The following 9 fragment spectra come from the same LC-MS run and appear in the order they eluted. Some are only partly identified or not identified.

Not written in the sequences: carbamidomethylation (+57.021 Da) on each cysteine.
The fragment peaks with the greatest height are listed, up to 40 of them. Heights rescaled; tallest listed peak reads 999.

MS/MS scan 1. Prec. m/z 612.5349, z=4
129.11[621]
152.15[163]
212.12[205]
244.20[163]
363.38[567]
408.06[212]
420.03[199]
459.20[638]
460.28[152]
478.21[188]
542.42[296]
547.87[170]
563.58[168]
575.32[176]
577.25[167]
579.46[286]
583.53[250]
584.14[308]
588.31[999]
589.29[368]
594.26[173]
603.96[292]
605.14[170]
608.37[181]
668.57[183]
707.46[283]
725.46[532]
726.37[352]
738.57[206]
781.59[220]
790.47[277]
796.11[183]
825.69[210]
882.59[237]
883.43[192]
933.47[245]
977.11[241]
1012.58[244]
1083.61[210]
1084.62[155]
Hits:
* KT[Phospho]SVSTNAENDHASSLHEGNLR: 0.35
* KTS[Phospho]VSTNAENDHASSLHEGNLR: 0.35
* KTSVS[Phospho]TNAENDHASSLHEGNLR: 0.20
* KTSVST[Phospho]NAENDHASSLHEGNLR: 0.10
Source protein: Increased rDNA silencing protein 4 (IRS4, P36115)
Residues: 357-378
Protein's organism: Saccharomyces cerevisiae
Neutral mass: 2446.110 Da
Peaks accounted for, assuming the first: 459.20 -> y(4) | 363.38 -> y(6)(2+) | 725.46 -> y(6) | 542.42 -> y(10)(2+) or b(16)-H3PO4(3+) | 707.46 -> y(6)-H2O | 1012.58 -> y(9) | 882.59 -> y(16)(2+) | 825.69 -> y(15)(2+) | 1083.61 -> y(10) | 212.12 -> b(2)-H3PO4 | 420.03 -> y(7)(2+) | 478.21 -> b(4)-H2O | 668.57 -> y(12)(2+) | 608.37 -> precursor-H2O(4+) | 1084.62 -> y(10)+i | 460.28 -> y(4)+i

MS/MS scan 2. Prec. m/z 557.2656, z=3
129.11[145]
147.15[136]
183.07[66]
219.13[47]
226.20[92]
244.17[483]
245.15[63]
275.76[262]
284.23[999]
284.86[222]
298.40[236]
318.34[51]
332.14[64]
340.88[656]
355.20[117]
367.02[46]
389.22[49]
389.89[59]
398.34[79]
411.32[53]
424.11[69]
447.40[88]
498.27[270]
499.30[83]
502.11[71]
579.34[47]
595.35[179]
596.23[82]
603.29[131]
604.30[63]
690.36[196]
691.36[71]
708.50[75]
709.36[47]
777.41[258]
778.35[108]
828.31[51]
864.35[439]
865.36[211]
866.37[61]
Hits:
* KQTAS[Phospho]PLSSSTEEPK: 0.80
* KQT[Phospho]ASPLSSSTEEPK: 0.15
Source protein: Cruciform DNA-recognizing protein 1 (CRP1, P38845)
Residues: 436-450
Protein's organism: Saccharomyces cerevisiae
Neutral mass: 1668.775 Da
Peaks accounted for, assuming the first: 244.17 -> y(2) | 864.35 -> y(8) | 498.27 -> b(5)-H3PO4 | 777.41 -> y(7) | 298.40 -> b(6)-H3PO4(2+) | 865.36 -> y(8)+i | 690.36 -> y(6) | 595.35 -> b(6)-H3PO4 | 129.11 -> y(1)-H2O or b(2)(2+) | 147.15 -> y(1) | 603.29 -> y(5) | 355.20 -> y(3)-H2O or b(7)-H3PO4(2+) | 778.35 -> y(7)+i | 226.20 -> y(2)-H2O | 447.40 -> b(8)(2+) | 499.30 -> b(5)-H3PO4+i | 398.34 -> b(8)-H3PO4(2+) | 708.50 -> b(7)-H3PO4 | 691.36 -> y(6)+i | 502.11 -> y(4) | 604.30 -> y(5)+i | 411.32 -> b(4)-H2O | 389.22 -> y(7)(2+)

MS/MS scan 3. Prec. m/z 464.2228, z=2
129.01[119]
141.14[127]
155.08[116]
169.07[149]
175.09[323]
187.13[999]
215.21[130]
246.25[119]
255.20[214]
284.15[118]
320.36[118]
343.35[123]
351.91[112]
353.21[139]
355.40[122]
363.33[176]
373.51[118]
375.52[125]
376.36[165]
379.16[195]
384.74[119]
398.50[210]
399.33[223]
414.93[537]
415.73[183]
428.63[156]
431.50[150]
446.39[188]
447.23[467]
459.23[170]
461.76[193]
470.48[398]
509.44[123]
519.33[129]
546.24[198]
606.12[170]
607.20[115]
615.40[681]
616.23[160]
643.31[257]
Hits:
* TLS[Phospho]VANSR: 0.70
* T[Phospho]LSVANSR: 0.15
Source protein: Vacuolar protein sorting-associated protein 54 (VPS54, Q12071)
Residues: 83-90
Protein's organism: Saccharomyces cerevisiae
Neutral mass: 926.431 Da
Peaks accounted for, assuming the first: 187.13 -> a(2) | 615.40 -> y(6)-H3PO4 | 414.93 -> precursor-H3PO4(2+) | 447.23 -> y(4) | 175.09 -> y(1) | 546.24 -> y(5) | 376.36 -> y(3) | 616.23 -> y(6)-H3PO4+i | 215.21 -> b(2) | 284.15 -> b(3)-H3PO4

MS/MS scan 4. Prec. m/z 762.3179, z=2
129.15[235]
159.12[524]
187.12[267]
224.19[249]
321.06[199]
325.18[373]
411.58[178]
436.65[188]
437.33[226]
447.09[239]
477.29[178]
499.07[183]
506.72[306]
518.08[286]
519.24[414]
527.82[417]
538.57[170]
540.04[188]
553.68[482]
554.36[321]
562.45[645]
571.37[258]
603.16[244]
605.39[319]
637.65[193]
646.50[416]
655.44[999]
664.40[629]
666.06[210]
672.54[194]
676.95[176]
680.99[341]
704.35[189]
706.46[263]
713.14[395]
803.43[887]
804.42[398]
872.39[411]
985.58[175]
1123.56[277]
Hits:
* DAS[Phospho]SLS[Phospho]PTSAGSRK: 0.70
* DASS[Phospho]LS[Phospho]PTSAGSRK: 0.25
Source protein: Bromodomain-containing factor 1 (BDF1, P35817)
Residues: 610-623
Protein's organism: Saccharomyces cerevisiae
Neutral mass: 1522.621 Da
Peaks accounted for, assuming the first: 803.43 -> y(8) | 159.12 -> a(2) | 872.39 -> y(9)-H3PO4 | 804.42 -> y(8)+i | 713.14 -> precursor-H3PO4(2+) | 554.36 -> b(5) | 605.39 -> y(6) | 518.08 -> y(5) | 1123.56 -> b(12)-H3PO4 | 187.12 -> b(2) | 706.46 -> y(7) | 447.09 -> y(4) | 129.15 -> y(1)-H2O | 985.58 -> y(10)-H3PO4

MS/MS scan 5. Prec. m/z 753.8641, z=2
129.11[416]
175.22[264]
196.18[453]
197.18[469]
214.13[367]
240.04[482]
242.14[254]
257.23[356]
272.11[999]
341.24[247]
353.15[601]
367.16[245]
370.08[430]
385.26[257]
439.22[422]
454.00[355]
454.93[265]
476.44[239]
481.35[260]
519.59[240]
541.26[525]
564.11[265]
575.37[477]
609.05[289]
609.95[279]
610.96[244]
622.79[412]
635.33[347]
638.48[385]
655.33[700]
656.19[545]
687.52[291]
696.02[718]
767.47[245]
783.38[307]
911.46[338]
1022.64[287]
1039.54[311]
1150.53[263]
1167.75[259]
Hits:
* QLQQQQNSLS[Phospho]PR: 0.98
Calculated mass: 1505.6988 Da
Source protein: Regulatory protein MIG1 (MIG1, P27705)
Residues: 255-266
Protein's organism: Saccharomyces cerevisiae
Neutral mass: 1505.714 Da
Peaks accounted for: 272.11 -> y(2) | 655.33 -> y(6)-H3PO4 | 353.15 -> b(3)-NH3 | 541.26 -> y(5)-H3PO4 | 370.08 -> b(3) | 439.22 -> y(3) | 214.13 -> a(2) | 911.46 -> y(8)-H3PO4 | 1039.54 -> y(9)-H3PO4 | 783.38 -> y(7)-H3PO4 | 609.05 -> b(5)-NH3 | 175.22 -> y(1) | 481.35 -> b(4)-NH3 | 1167.75 -> y(10)-H3PO4 | 242.14 -> b(2) | 341.24 -> y(3)-H3PO4

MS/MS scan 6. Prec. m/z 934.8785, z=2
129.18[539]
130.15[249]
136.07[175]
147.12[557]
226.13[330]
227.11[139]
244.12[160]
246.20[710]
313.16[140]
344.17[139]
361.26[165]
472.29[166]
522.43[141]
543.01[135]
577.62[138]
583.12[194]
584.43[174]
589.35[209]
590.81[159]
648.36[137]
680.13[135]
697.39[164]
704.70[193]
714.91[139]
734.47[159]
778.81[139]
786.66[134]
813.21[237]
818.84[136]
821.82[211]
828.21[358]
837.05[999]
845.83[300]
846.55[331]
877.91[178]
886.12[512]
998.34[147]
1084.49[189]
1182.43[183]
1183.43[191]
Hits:
* RS[Phospho]SIGSQDSS[Phospho]DVEDVK: 0.30
* RS[Phospho]SIGSQDS[Phospho]SDVEDVK: 0.15
* RSS[Phospho]IGS[Phospho]QDSSDVEDVK: 0.10
* RSS[Phospho]IGSQDSS[Phospho]DVEDVK: 0.10
* something unlisted: 0.35
Neutral mass: 1867.742 Da
Peaks accounted for, assuming the first: 246.20 -> y(2) | 147.12 -> y(1) | 129.18 -> a(1) | 886.12 -> precursor-H3PO4(2+) | 226.13 -> b(2)-H3PO4 | 589.35 -> y(5) | 1183.43 -> y(10)-H2O | 1182.43 -> b(11)-H3PO4 | 472.29 -> y(4)-H2O | 361.26 -> y(3) | 998.34 -> b(9) | 313.16 -> b(3)-H3PO4 | 344.17 -> y(3)-NH3

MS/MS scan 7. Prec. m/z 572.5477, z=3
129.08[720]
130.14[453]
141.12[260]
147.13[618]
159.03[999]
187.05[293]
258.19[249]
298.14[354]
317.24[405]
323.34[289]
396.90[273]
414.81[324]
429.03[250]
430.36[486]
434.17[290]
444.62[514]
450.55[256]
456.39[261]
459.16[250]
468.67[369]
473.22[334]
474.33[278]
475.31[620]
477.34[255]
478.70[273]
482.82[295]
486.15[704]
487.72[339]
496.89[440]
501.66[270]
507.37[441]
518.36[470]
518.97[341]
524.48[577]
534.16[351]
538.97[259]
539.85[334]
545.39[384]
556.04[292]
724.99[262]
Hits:
* KT[Phospho]DDSDS[Phospho]DM[Oxidation]DIGIK: 0.45
* KTDDS[Phospho]DS[Phospho]DM[Oxidation]DIGIK: 0.40
* KT[Phospho]DDS[Phospho]DSDM[Oxidation]DIGIK: 0.15
Source protein: Pre-rRNA-processing protein ESF1 (ESF1, Q06344)
Residues: 219-232
Protein's organism: Saccharomyces cerevisiae
Neutral mass: 1714.621 Da
Peaks accounted for, assuming the first: 129.08 -> y(1)-H2O | 147.13 -> y(1) | 430.36 -> y(4) | 317.24 -> y(3) | 545.39 -> y(5) | 487.72 -> y(8)(2+) | 539.85 -> precursor-H3PO4(3+) | 478.70 -> y(8)-H2O(2+)

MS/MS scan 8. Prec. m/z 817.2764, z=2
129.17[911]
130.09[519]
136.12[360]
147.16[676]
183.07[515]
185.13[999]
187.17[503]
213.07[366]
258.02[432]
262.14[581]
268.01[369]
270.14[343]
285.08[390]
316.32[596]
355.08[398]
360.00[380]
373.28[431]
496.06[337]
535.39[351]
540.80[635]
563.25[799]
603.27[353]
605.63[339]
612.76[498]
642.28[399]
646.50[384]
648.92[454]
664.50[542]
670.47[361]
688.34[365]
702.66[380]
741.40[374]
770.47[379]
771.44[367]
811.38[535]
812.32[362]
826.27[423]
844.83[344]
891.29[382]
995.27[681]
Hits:
* T[Phospho]NSGTS[Phospho]DFTGDEDK: 0.50
* T[Phospho]NSGT[Phospho]SDFTGDEDK: 0.25
* TNS[Phospho]GTS[Phospho]DFTGDEDK: 0.05
* T[Phospho]NS[Phospho]GTSDFTGDEDK: 0.05
* something unlisted: 0.15
Source protein: Dilute domain-containing protein YPR089W (YPR089W, O13585)
Residues: 816-829
Protein's organism: Saccharomyces cerevisiae
Neutral mass: 1632.538 Da
Peaks accounted for, assuming the first: 129.17 -> y(1)-H2O | 563.25 -> y(5) | 147.16 -> y(1) | 262.14 -> y(2) | 811.38 -> y(7) | 355.08 -> a(3) | 285.08 -> b(3)-H3PO4 | 268.01 -> a(2) | 812.32 -> y(7)+i

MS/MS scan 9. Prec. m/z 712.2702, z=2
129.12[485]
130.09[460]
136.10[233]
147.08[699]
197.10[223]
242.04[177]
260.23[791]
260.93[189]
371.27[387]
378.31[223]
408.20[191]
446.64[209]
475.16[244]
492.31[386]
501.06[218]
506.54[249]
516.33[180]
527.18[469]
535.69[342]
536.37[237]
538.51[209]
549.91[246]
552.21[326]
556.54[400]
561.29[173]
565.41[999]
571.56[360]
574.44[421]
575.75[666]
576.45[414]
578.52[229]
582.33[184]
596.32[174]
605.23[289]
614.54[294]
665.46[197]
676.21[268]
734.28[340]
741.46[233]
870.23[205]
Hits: unknown
Neutral mass: 1422.526 Da

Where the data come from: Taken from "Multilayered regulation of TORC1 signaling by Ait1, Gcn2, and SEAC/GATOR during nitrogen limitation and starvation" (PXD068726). The biological material was derived from Saccharomyces cerevisiae. Protease used: trypsin. Instrument: Orbitrap Fusion Lumos. Fragment tolerance: 0.5 m/z.